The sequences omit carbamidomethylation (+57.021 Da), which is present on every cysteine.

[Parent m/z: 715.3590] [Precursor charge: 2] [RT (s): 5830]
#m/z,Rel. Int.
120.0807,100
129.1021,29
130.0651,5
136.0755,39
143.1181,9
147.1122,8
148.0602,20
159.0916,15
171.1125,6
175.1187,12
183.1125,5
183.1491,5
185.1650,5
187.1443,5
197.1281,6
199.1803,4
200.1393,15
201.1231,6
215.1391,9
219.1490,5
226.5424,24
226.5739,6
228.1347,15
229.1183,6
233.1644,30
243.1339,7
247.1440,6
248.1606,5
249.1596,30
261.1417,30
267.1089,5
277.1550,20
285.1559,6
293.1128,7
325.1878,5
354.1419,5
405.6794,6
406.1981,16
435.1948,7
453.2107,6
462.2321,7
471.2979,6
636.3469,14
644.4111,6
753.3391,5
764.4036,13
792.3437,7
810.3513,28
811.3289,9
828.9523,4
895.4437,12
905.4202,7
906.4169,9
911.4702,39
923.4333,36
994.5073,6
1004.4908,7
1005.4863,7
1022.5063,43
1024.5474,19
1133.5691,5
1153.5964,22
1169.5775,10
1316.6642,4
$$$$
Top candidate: EHSVWNGLVFLE - 99%
Mods: none; Molecular formula: C67H96N16O19; Mass error: -0.2 ppm; Matched intensity: 47%; Bond coverage: 9 of 11; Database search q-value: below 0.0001; From protein: 4-diphosphocytidyl-2-methyl-D-erythritol synthase (Ferpe_0605, H9UB42); Species: Fervidobacterium pennivorans; Neutral mass: 1428.703 Da; Residues the ladder does not order: E1-H2, W5-N6
Matched peaks: imm(F) = 120.0807, GL-28 internal = 143.1181, y1 = 148.0602, imm(W) = 159.0916, GL internal = 171.1125, VF-28 internal = 219.1490, y2-18 = 243.1339, VF internal = 247.1440, y2 = 261.1417, b2 = 267.1089, NGL internal = 285.1559, b3 = 354.1419, b7^2 = 405.6794, b4-18 = 435.1948, b4 = 453.2107, b6 = 753.3391, b7-18 = 792.3437, b7 = 810.3513, a8 = 895.4437, b8-18 = 905.4202, b8-17 = 906.4169, b8 = 923.4333, a9 = 994.5073, b9-18 = 1004.4908, b9-17 = 1005.4863, b9 = 1022.5063, b10 = 1169.5775

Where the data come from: In terms of species, the sample is from Fervidobacterium pennivorans DSM 9078. Sample conditions: strain: DSM 9078; genome: CP003260. enzyme=trypsin. Instrument: Orbitrap Exploris 480.